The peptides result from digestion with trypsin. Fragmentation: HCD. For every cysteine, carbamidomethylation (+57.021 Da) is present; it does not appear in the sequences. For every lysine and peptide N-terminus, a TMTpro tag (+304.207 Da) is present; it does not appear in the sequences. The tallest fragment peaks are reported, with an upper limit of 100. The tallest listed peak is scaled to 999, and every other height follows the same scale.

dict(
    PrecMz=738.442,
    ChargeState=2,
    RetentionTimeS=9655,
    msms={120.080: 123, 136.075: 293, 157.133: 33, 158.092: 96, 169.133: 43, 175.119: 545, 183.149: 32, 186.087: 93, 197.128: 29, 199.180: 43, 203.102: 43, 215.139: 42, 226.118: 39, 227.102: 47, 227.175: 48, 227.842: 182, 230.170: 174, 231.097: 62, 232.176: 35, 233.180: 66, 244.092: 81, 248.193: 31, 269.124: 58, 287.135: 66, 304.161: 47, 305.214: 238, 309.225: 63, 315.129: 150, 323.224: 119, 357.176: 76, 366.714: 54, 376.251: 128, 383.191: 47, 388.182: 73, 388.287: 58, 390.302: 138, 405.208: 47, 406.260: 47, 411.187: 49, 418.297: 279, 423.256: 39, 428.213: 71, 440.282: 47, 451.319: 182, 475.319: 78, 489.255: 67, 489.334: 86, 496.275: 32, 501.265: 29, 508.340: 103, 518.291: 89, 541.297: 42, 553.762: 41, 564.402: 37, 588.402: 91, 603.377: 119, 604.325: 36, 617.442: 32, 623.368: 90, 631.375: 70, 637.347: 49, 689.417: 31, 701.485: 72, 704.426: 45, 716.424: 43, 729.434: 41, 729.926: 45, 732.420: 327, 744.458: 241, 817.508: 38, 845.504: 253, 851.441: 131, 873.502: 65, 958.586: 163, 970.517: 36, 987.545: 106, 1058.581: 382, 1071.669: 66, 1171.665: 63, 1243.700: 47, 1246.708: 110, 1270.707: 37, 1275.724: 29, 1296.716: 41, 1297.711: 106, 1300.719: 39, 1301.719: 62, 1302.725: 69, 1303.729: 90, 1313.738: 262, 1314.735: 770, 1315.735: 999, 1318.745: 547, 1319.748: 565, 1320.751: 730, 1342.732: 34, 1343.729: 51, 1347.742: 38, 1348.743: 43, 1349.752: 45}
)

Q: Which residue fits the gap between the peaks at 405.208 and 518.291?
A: A difference of 113.083 is observed; it matches leucine or isoleucine (L/I), residue mass 113.084.

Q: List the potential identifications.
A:
  IANELLLTER, firm

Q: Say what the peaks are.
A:
y1-NH3+ 158.092
y1+ 175.119
y2-NH3+ 287.135
y2+ 304.161
whole tag 305.214
int(ANE) 315.129
int(NEL) 357.176
y3-NH3+ 388.182
a1+ 390.302
y3+ 405.208
b1+ 418.297
int(ANEL) 428.213
b2+ 489.334
y4-NH3+ 501.265
y4+ 518.291
b3+ 603.377
y5+ 631.375
a4+ 704.426
precursor-H2O++ 729.434
precursor-NH3++ 729.926
b4+ 732.420
y6+ 744.458
a5+ 817.508
b5+ 845.504
y7+ 873.502
b6+ 958.586
y8-NH3+ 970.517
y8+ 987.545
y9+ 1058.581
b7+ 1071.669

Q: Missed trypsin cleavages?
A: Zero.

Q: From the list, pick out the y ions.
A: y1, y2, y3, y4, y5, y6, y7, y8 and y9.

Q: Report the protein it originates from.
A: FYVE, RhoGEF and PH domain-containing protein 4 (FGD4, Q96M96), residues 210 to 219.